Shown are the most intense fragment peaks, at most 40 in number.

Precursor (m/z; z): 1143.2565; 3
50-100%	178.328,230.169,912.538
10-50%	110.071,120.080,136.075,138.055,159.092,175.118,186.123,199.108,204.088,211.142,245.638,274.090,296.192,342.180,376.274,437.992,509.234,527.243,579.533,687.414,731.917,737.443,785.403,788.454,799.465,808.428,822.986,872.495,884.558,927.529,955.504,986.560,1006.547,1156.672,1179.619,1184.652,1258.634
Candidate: (tmt)-RNEVAIPPNAYDESWGQDGIWIASQLLR
Estimated confidence: highly likely
Error: -1.4 ppm
Share of listed intensity explained: 33%
Backbone bonds with an ion: 7 of 27
Protein: TRAF-type zinc finger domain-containing protein 1 (TRAFD1, O14545)
Location: 143-170
Organism: Homo sapiens
Observed mass: 3426.748 Da
Fragment annotation: 136.075 (Imm-Y); 159.092 (Imm-W); 175.118 (y1); 230.169 (tag ion); 687.414 (y6); 785.403 (b12 2+); 799.465 (b5); 912.538 (b6); 986.560 (y8); 1156.672 (y10); 1258.634 (y22 2+)

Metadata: Sampled organism(s): Homo sapiens. Sample conditions: material: cultured cells. Protease: trypsin. Fragmentation by HCD; spectra measured on Orbitrap Fusion Lumos.